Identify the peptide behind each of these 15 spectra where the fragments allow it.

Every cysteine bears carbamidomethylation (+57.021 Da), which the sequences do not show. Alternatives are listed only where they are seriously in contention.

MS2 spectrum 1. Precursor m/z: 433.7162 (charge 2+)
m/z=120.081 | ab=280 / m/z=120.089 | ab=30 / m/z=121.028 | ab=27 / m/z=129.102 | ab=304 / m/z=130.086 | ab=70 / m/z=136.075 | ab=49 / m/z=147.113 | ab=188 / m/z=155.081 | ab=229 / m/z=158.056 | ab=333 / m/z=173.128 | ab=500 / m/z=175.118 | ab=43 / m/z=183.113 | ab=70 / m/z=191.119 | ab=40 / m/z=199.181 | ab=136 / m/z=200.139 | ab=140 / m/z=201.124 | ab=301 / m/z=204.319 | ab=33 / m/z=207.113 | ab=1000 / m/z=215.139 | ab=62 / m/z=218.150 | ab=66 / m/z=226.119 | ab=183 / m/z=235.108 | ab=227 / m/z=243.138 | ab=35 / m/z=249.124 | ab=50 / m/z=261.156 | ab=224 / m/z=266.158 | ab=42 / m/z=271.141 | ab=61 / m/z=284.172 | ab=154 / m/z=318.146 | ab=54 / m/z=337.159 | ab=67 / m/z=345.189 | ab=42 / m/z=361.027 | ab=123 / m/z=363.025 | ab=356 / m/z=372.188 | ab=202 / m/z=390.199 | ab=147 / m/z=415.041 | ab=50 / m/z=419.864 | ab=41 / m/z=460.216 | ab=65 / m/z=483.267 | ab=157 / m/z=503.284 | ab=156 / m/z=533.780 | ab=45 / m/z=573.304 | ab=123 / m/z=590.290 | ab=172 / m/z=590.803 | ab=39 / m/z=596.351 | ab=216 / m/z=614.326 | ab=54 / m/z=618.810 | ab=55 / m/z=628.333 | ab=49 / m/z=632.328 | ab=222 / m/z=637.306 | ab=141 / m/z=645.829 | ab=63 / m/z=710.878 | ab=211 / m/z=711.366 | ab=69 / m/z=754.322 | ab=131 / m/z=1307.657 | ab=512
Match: SFEIENK
Assignment confidence: fairly high, 90%
Also possible: none in contention
Molecular formula: C38H59N9O14
Monoisotopic mass: 865.4181 Da
Error: -0.3 ppm
Measured neutral mass: 865.418 Da
Order taken from the database: S1-F2
Explained peaks: 207.113 is a2 | 129.102 is y1-H2O | 120.081 is imm(F) | 235.108 is b2 | 261.156 is y2 | 632.328 is y5 | 372.188 is y3-H2O | 147.113 is y1 | 503.284 is y4 | 390.199 is y3 | 130.086 is y1-NH3 | 243.138 is y4-H2O²⁺

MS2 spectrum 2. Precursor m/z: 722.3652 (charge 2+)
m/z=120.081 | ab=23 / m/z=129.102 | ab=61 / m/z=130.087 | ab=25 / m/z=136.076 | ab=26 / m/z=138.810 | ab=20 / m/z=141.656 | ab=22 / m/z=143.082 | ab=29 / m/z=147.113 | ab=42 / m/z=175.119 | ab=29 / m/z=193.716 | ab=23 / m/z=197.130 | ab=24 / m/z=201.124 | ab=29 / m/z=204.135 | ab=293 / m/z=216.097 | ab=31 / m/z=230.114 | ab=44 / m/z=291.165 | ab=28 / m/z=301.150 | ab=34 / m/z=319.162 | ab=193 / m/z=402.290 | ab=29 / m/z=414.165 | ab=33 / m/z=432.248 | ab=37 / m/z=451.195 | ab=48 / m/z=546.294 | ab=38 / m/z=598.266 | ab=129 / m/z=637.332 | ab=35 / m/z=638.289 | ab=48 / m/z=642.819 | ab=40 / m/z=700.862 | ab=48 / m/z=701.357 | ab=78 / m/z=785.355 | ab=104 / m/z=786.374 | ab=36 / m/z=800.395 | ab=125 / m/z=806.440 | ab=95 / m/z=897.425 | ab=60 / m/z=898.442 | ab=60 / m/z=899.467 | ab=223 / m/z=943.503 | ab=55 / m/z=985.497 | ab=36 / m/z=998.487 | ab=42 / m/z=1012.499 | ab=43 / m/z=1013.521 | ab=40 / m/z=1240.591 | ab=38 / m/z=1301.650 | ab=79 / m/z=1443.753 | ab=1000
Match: no peptide assigned
Measured neutral mass: 1442.716 Da

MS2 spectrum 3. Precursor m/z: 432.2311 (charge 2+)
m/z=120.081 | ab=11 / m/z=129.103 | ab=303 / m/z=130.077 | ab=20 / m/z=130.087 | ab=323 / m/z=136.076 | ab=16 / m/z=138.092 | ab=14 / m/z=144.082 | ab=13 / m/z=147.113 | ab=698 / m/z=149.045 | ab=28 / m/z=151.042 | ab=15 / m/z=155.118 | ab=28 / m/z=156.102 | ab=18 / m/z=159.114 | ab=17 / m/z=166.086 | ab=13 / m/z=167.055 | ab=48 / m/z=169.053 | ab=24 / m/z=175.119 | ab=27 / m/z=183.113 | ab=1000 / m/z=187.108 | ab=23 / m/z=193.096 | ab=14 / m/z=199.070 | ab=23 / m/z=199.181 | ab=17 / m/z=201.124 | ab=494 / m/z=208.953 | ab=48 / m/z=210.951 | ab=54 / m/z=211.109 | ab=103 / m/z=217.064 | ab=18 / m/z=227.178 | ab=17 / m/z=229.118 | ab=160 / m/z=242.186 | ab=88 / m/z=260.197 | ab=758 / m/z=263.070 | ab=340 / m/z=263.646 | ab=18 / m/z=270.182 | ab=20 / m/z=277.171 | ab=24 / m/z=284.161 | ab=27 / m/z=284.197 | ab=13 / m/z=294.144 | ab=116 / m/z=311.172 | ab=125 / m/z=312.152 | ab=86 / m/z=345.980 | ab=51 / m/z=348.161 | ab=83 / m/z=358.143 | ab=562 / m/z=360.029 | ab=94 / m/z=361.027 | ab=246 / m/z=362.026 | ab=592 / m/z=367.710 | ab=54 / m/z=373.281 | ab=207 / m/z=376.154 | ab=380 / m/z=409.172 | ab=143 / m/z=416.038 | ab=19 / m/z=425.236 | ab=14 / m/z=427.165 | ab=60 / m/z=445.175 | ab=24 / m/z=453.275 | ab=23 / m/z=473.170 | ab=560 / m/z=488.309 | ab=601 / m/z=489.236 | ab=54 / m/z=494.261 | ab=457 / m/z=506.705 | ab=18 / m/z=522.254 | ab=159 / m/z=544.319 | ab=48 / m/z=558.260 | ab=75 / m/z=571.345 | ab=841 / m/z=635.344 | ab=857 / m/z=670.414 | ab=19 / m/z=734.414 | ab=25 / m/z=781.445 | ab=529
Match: EVM[Oxidation]DILK
Assignment confidence: fairly high, 95%
Also possible: none in contention
Molecular formula: C37H66N8O13S
Monoisotopic mass: 862.4470 Da
Error: +0.7 ppm
Measured neutral mass: 862.448 Da
Order taken from the database: none
Explained peaks: 635.344 is y5 | 571.345 is y5-CH4SO | 260.197 is y2 | 147.113 is y1 | 488.309 is y4 | 358.143 is b3-H2O | 473.170 is b4-H2O | 201.124 is a2 | 376.154 is b3 | 263.070 is internal M[Oxidation]D | 130.087 is y1-NH3 | 129.103 is y1-H2O | 373.281 is y3 | 229.118 is b2 | 211.109 is b2-H2O | 242.186 is y2-H2O | 348.161 is a3 | 367.710 is y6²⁺ | 489.236 is internal M[Oxidation]DIL | 734.414 is y6 | 670.414 is y6-CH4SO | 199.181 is internal IL-CO | 227.178 is internal IL

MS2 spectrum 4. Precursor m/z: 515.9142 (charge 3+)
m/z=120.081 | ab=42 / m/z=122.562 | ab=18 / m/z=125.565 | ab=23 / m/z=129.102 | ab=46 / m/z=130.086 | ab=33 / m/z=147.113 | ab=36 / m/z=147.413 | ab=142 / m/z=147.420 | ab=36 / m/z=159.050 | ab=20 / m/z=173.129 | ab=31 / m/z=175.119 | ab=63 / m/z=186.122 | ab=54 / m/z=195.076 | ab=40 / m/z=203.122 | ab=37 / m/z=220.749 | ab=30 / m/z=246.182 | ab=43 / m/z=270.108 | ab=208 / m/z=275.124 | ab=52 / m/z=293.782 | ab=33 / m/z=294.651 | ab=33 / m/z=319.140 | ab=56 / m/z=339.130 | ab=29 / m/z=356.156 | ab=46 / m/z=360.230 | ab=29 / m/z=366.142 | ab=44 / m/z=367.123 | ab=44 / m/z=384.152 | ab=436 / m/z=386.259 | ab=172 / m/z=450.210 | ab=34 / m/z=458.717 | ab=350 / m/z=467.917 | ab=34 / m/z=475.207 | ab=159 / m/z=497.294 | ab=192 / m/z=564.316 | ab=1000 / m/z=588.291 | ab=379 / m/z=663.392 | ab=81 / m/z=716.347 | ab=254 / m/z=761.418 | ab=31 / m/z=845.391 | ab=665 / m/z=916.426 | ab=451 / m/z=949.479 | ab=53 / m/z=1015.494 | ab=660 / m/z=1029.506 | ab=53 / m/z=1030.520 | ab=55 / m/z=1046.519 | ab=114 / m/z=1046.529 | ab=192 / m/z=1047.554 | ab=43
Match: no confident match
Measured neutral mass: 1544.721 Da

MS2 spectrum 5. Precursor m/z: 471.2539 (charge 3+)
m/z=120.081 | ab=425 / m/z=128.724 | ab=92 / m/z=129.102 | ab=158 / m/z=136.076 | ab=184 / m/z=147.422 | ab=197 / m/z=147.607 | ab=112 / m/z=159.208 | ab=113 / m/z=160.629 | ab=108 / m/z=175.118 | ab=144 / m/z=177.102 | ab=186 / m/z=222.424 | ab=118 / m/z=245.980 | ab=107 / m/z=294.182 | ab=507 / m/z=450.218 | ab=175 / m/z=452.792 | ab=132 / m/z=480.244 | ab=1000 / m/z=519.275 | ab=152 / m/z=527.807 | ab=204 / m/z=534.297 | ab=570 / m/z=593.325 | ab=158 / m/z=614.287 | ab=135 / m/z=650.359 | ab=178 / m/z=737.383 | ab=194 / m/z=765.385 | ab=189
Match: no confident match
Measured neutral mass: 1410.740 Da

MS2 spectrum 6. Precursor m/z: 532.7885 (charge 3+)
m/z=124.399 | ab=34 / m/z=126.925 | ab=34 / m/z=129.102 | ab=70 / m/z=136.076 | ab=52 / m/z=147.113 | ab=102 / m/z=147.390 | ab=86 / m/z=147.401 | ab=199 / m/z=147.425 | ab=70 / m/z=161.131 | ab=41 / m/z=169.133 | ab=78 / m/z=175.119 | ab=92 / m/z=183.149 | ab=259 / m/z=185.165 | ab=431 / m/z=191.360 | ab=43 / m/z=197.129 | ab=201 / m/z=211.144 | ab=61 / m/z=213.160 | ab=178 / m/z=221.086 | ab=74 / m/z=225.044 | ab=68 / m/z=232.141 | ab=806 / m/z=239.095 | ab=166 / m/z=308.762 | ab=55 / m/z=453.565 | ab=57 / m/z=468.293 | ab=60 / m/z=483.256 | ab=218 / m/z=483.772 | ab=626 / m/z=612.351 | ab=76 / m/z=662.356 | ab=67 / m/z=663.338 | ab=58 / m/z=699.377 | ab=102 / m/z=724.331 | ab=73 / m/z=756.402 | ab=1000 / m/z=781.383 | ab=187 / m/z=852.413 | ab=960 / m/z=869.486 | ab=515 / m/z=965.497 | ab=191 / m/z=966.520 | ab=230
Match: unidentified
Measured neutral mass: 1595.344 Da

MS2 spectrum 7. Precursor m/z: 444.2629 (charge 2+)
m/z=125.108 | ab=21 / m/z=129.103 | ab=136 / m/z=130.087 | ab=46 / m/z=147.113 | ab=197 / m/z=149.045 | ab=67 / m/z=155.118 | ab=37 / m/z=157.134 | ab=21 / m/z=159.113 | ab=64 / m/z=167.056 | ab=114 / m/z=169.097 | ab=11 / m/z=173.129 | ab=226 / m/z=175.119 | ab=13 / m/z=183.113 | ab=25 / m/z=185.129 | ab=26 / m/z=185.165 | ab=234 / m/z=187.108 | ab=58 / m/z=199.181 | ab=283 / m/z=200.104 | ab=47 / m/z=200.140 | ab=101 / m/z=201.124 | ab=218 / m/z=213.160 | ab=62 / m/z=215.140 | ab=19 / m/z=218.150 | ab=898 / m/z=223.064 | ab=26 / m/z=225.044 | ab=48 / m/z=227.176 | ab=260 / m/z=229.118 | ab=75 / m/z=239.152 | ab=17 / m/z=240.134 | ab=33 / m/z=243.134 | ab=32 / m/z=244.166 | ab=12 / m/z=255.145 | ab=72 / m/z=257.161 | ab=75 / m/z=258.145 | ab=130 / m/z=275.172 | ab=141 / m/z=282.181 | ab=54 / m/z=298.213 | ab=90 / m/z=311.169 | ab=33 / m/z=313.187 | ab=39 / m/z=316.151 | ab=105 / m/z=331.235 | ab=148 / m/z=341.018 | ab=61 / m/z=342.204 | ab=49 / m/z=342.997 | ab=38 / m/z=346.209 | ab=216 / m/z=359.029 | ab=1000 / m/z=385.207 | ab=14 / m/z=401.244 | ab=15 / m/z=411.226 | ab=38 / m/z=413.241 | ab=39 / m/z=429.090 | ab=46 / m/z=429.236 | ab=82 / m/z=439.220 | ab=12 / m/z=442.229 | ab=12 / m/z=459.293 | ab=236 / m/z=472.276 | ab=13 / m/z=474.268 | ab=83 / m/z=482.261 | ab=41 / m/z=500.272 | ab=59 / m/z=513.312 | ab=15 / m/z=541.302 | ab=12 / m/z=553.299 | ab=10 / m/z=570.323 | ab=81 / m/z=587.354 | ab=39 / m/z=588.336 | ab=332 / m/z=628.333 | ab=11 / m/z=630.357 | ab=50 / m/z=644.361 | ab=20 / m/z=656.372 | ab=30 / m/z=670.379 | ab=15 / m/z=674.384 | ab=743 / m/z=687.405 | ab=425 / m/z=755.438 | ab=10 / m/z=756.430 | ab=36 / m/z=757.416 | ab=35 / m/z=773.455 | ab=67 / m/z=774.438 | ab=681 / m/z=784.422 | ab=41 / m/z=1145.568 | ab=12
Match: LSVELAQK
Assignment confidence: high, 99%
Also possible: none in contention
Molecular formula: C39H70N10O13
Monoisotopic mass: 886.5124 Da
Error: -1.3 ppm
Measured neutral mass: 886.511 Da
Order taken from the database: none
Explained peaks: 774.438 is y7 | 687.405 is y6 | 588.336 is y5 | 459.293 is y4 | 173.129 is a2 | 201.124 is b2 | 346.209 is y3 | 147.113 is y1 | 275.172 is y2 | 129.103 is y1-H2O | 258.145 is y2-NH3 | 316.151 is internal SVE | 429.236 is b4 | 570.323 is y5-H2O | 257.161 is y2-H2O | 282.181 is b3-H2O | 342.204 is internal VEL | 130.087 is y1-NH3 | 313.187 is internal LAQ | 413.241 is internal VELA | 411.226 is b4-H2O | 756.430 is y7-H2O | 757.416 is y7-NH3 | 183.113 is b2-H2O | 670.379 is y6-NH3 | 442.229 is internal ELAQ

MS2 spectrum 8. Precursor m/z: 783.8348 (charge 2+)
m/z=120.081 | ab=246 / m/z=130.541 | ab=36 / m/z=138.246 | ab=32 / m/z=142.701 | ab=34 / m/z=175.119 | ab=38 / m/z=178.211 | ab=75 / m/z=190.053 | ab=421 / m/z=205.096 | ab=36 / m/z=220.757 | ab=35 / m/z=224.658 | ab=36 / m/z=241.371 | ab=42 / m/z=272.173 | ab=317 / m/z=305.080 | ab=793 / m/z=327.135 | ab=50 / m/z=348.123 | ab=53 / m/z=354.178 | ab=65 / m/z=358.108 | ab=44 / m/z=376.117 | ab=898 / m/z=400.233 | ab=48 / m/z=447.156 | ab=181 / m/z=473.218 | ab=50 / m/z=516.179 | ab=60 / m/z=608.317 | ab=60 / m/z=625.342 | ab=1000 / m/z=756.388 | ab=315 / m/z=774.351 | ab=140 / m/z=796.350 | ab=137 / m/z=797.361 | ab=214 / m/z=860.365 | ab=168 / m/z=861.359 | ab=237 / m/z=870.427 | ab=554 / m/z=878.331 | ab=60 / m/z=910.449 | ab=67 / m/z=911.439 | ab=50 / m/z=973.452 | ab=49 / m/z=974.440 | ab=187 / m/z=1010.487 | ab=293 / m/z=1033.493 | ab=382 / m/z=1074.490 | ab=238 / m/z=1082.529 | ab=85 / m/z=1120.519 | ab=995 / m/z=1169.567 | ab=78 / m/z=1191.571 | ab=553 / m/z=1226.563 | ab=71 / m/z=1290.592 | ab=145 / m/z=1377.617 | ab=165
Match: unassigned
Measured neutral mass: 1565.655 Da

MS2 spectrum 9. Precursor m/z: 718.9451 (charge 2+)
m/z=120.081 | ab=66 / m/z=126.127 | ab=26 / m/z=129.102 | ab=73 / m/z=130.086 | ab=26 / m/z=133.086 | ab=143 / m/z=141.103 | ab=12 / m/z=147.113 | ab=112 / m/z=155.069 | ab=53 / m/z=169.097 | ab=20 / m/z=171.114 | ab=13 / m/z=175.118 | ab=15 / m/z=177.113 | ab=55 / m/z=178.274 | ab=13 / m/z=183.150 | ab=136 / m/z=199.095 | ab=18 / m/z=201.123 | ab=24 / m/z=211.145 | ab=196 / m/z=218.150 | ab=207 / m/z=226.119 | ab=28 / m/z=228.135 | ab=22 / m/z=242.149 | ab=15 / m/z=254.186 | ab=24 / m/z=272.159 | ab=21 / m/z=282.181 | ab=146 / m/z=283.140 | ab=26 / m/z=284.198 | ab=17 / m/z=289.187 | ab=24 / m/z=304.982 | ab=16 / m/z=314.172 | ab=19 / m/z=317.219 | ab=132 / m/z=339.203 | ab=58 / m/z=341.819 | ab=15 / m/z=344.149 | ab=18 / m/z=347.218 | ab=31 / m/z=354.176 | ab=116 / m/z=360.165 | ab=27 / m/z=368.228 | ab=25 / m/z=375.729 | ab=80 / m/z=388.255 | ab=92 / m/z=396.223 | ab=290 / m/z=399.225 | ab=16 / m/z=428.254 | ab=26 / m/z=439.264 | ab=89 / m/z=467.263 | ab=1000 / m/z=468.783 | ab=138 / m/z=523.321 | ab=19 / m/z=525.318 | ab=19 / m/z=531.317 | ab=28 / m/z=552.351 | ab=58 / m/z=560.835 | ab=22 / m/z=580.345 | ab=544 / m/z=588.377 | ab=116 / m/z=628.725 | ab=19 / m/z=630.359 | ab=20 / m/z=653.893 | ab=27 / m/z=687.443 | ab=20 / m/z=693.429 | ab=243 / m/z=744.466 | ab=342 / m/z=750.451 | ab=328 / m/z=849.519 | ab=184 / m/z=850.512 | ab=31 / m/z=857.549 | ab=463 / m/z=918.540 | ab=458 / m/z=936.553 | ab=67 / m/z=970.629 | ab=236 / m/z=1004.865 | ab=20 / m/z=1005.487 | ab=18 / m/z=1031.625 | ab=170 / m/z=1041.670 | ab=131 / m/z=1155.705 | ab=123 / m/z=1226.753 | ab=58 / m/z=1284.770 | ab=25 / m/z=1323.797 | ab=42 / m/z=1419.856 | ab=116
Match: LPAPEAKKITQLK
Assignment confidence: low, 50%
Also possible: none in contention
Measured neutral mass: 1435.876 Da
Explained peaks: 580.345 is b11-H2O²⁺ | 211.145 is b2 | 1031.625 is b10-H2O | 282.181 is b3 | 183.150 is a2 | 1155.705 is y10 | 147.113 is y1 | 388.255 is y3 | 129.102 is y1-H2O | 1226.753 is y11 | 1323.797 is y12 | 653.893 is y12-NH3²⁺ | 130.086 is y1-NH3 | 254.186 is a3 | 525.318 is b10²⁺

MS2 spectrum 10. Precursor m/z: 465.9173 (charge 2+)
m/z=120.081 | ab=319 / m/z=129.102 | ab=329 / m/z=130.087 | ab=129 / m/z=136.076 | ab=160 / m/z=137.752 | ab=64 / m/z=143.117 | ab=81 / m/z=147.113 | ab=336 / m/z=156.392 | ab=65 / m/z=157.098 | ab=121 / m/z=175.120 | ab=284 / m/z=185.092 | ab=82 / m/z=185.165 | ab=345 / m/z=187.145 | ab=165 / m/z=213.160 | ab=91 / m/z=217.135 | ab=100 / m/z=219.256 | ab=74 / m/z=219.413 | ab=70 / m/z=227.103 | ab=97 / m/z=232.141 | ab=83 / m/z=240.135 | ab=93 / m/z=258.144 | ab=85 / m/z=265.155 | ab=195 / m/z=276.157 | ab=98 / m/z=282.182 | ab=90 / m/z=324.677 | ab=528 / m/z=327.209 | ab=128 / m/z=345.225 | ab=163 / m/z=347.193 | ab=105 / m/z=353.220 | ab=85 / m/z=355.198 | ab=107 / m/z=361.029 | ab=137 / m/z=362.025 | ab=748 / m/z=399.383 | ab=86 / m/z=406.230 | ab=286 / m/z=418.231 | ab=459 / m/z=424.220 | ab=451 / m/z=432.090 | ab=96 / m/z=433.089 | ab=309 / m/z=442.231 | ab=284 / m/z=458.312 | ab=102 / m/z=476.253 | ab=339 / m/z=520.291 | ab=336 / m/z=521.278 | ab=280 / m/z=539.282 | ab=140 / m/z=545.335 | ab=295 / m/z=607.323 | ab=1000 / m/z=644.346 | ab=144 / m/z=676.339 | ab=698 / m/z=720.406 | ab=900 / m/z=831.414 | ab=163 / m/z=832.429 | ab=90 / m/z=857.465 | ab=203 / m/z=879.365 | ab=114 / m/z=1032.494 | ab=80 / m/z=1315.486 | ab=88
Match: unassigned
Measured neutral mass: 929.820 Da

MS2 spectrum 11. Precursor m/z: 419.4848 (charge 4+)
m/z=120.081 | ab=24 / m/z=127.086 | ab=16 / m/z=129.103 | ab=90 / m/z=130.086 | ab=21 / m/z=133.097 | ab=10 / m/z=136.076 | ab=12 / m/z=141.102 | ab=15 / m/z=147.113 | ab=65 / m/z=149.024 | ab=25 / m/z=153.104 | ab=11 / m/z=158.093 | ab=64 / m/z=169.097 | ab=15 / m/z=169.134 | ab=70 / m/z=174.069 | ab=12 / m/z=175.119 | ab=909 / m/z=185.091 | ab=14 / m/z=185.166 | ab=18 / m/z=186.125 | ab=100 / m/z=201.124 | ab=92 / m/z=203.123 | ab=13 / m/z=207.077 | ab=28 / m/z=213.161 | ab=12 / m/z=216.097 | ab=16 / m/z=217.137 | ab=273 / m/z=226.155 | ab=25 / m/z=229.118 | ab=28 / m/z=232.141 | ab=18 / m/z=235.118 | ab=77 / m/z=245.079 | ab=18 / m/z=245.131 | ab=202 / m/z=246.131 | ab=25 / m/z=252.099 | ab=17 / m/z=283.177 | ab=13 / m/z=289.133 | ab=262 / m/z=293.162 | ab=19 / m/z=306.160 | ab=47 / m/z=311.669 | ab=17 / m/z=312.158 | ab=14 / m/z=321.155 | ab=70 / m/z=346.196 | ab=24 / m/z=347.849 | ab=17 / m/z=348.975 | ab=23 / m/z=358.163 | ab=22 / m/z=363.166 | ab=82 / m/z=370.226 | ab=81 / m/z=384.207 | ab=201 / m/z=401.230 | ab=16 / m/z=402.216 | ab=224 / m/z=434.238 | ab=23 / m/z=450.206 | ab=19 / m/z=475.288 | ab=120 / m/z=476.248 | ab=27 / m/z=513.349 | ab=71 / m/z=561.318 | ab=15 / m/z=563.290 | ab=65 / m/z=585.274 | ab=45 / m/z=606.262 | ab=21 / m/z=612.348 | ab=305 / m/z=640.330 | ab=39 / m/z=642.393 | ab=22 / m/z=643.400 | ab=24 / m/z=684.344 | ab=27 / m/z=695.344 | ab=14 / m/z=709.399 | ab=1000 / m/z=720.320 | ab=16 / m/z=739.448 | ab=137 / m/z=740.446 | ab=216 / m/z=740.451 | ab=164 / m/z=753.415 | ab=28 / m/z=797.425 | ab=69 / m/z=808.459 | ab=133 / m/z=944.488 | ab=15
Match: NGPKLEDIVPHSQIK
Assignment confidence: fairly high, 90%
Also possible: none in contention
Molecular formula: C74H123N21O23
Monoisotopic mass: 1673.9101 Da
Error: +0.0 ppm
Measured neutral mass: 1673.910 Da
Order taken from the database: N1-E6, D7-I8, S12-I14
Explained peaks: 709.399 is y6 | 612.348 is y5 | 808.459 is y7 | 475.288 is y4 | 129.103 is y1-H2O | 563.290 is internal PHSQI | 147.113 is y1 | 346.196 is y9³⁺ | 434.238 is b8²⁺ | 358.163 is internal LED | 130.086 is y1-NH3 | 450.206 is internal PHSQ | 252.099 is b3-NH3 | 283.177 is internal GPK

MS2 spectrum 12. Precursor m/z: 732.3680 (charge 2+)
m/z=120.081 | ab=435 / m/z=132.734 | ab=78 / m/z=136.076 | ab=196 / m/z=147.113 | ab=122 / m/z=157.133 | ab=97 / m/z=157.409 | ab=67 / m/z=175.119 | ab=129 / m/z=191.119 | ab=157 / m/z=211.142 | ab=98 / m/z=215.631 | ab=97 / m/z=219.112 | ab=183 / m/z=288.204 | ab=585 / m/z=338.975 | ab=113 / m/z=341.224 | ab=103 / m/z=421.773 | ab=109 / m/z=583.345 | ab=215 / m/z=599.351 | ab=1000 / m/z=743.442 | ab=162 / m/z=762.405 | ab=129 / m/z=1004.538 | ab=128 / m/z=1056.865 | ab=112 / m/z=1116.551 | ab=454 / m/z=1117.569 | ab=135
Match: no reliable match
Measured neutral mass: 1462.721 Da

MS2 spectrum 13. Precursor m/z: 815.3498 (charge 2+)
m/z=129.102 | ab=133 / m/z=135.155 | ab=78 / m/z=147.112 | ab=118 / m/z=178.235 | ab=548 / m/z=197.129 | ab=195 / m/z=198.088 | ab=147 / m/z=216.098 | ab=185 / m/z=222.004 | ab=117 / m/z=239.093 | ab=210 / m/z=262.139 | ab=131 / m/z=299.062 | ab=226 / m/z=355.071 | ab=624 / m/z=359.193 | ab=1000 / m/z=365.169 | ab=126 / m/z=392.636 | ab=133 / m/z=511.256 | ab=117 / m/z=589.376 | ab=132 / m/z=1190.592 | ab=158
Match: unassigned
Measured neutral mass: 1628.685 Da

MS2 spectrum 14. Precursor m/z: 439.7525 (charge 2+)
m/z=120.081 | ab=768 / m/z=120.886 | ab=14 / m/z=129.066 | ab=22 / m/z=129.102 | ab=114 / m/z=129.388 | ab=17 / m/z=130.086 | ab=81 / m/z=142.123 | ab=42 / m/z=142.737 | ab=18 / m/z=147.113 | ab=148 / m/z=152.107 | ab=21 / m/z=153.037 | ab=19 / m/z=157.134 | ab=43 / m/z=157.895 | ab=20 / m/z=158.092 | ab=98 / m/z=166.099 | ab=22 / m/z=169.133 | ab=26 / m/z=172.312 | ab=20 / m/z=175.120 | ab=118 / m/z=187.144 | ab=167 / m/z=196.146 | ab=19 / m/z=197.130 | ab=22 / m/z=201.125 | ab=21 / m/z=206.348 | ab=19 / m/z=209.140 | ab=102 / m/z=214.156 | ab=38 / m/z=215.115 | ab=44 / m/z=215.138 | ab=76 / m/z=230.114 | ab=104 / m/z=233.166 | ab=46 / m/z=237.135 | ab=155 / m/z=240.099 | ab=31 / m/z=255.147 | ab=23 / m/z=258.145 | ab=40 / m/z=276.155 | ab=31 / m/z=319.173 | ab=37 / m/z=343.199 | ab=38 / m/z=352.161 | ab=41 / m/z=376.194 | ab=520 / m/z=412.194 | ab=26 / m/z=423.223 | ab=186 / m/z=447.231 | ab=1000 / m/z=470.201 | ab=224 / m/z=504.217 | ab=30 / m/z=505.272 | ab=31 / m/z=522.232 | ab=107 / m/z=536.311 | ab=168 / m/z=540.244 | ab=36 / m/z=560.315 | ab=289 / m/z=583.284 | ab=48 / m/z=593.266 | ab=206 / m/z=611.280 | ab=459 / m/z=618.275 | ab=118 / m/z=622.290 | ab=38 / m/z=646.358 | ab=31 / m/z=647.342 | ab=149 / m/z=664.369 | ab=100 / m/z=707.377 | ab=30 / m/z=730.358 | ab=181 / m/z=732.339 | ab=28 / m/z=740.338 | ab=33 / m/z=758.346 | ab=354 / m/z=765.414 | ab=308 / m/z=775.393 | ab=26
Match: LTQLFEK
Assignment confidence: fairly high, 90%
Also possible: LTQIFEK [very low, 5%]
The I/L forms fit the peaks equally well.
Molecular formula: C41H67N9O12
Monoisotopic mass: 877.4909 Da
Error: -0.5 ppm
Measured neutral mass: 877.490 Da
Order taken from the database: none
Explained peaks (first sequence): 120.081 is imm(F) | 765.414 is y6 | 423.223 is y3 | 536.311 is y4 | 187.144 is a2 | 647.342 is y5-NH3 | 147.113 is y1 | 129.102 is y1-H2O | 664.369 is y5 | 130.086 is y1-NH3 | 215.138 is b2 | 258.145 is y2-H2O | 343.199 is b3 | 276.155 is y2 | 646.358 is y5-H2O | 197.130 is b2-H2O

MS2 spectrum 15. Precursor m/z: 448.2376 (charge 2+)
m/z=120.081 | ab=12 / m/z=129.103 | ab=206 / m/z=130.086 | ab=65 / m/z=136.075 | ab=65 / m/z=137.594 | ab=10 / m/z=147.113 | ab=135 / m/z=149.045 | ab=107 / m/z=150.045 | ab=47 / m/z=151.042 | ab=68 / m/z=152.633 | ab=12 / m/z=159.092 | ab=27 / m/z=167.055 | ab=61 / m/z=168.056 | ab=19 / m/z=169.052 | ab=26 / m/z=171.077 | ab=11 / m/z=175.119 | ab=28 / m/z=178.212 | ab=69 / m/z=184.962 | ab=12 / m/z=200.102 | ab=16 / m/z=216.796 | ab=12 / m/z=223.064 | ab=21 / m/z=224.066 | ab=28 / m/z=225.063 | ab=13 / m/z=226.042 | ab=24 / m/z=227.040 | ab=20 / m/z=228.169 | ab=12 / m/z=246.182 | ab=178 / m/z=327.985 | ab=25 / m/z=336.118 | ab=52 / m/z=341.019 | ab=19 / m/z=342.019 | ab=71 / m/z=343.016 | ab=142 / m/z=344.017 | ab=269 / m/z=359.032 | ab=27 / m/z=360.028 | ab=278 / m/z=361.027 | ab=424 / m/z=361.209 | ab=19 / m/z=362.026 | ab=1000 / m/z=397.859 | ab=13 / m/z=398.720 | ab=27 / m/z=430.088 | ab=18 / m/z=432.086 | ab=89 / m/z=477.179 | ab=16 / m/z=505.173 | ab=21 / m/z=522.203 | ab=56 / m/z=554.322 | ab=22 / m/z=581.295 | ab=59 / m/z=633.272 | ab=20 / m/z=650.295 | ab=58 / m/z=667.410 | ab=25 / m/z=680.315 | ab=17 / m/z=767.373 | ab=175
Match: KWGYDVK
Assignment confidence: fairly high, 90%
Also possible: none in contention
Molecular formula: C43H62N10O11
Monoisotopic mass: 894.4600 Da
Error: +0.8 ppm
Measured neutral mass: 894.461 Da
Order taken from the database: G3-Y4
Explained peaks: 129.103 is y1-H2O | 246.182 is y2 | 767.373 is y6 | 147.113 is y1 | 136.075 is imm(Y) | 130.086 is y1-NH3 | 581.295 is y5 | 650.295 is b5 | 159.092 is imm(W) | 633.272 is b5-NH3 | 361.209 is y3 | 228.169 is y2-H2O

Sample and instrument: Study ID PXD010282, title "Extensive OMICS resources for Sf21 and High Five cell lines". Species in the dataset: Spodoptera frugiperda and Trichoplusia ni. Protease for the digest: trypsin. Charge deconvolution was applied to those fragments whose charge was readable.